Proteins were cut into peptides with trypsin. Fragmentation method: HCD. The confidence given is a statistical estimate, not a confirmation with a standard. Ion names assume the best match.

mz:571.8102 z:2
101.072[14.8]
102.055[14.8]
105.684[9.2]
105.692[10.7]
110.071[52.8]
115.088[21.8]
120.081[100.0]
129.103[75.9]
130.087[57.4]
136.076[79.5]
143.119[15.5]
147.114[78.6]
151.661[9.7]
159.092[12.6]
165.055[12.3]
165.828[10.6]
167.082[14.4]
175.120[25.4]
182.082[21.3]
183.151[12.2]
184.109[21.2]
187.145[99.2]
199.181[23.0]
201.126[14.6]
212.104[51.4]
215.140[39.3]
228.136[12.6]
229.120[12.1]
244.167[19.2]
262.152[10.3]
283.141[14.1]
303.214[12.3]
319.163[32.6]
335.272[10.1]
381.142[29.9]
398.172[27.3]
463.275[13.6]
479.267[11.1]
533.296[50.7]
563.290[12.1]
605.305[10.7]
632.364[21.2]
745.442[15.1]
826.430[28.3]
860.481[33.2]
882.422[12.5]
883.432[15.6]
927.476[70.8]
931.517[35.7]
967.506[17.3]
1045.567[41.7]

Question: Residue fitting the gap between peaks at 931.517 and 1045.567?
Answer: Taking the difference yields 114.050, in agreement with asparagine (N), residue mass 114.043.

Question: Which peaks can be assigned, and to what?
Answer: {"129.103": "y1-18", "130.087": "y1-17", "147.114": "y1", "184.109": "a2", "212.104": "b2", "283.141": "b3", "319.163": "y3", "381.142": "b4-17", "398.172": "b4", "533.296": "y5", "563.290": "precursor-17(2+)", "632.364": "y6", "745.442": "y7", "860.481": "y8", "931.517": "y9", "1045.567": "y10"}

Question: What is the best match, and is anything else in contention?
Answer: PNADIVTIGDK
Confidence: secure, 99%

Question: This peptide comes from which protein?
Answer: ATP synthase subunit gamma, mitochondrial (ATP3, P38077), residues 136 to 146.

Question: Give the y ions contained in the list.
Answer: y1, y3, y5, y6, y7, y8, y9 and y10.

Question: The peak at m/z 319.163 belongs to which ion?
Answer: The identity of the m/z 319.163 peak is y3: the last 3 residues (GDK), charge 1+.